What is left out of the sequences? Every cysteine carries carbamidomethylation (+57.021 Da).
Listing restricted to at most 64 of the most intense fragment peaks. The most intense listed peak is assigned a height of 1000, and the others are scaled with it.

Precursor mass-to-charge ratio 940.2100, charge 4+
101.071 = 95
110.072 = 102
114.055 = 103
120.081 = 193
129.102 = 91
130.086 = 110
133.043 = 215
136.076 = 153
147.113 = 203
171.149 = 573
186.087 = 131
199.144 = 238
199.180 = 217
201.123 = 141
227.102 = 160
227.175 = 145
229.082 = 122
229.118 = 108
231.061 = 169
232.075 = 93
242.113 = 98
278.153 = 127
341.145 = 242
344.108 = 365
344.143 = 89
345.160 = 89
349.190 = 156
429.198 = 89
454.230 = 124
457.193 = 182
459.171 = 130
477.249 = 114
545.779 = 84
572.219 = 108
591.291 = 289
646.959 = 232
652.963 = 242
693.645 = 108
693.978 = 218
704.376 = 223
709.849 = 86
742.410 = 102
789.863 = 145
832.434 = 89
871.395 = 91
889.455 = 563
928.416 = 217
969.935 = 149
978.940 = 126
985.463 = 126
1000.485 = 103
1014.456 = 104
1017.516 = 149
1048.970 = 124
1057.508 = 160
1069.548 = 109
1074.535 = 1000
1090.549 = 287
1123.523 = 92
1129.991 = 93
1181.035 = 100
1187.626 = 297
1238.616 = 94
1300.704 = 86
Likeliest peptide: VVPENLGLQEGTHELCYNTACALIGQGQLNQAMK as its M+1 isotope
Confidence: probable, 85%
Modified residues: only the fixed ones | Calculated mass: 3755.8070 Da | Share of listed intensity explained: 57% | Organism: Homo sapiens | Observed mass: 3756.811 Da (M+1 peak) | Order taken from the database: P3-A22
Identified fragments:
- 101.071: imm Q
- 110.072: imm H
- 129.102: y1-H2O
- 130.086: y1-NH3
- 133.043: imm C(cam)
- 136.076: imm Y
- 147.113: y1
- 171.149: a2
- 186.087: GQ internal
- 199.144: b2
- 199.180: LI-CO internal
- 227.102: PE internal
- 227.175: LI internal
- 232.075: AC internal
- 278.153: y2
- 341.145: PEN internal
- 345.160: CAL internal
- 349.190: y3
- 454.230: PENL internal
- 477.249: y4
- 591.291: y5
- 704.376: y6
- 832.434: y7
- 889.455: y8
- 1000.485: y9-NH3
- 1017.516: y9
- 1057.508: y10-NH3
- 1074.535: y10
- 1187.626: y11
- 1300.704: y12

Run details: Sample origin: Homo sapiens. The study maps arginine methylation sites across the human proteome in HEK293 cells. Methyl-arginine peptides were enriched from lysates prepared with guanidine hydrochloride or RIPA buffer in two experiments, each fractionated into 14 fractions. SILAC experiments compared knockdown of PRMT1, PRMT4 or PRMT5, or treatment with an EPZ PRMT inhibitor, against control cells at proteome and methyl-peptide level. The enzyme used for digestion was trypsin. The peptide ions were fragmented by HCD.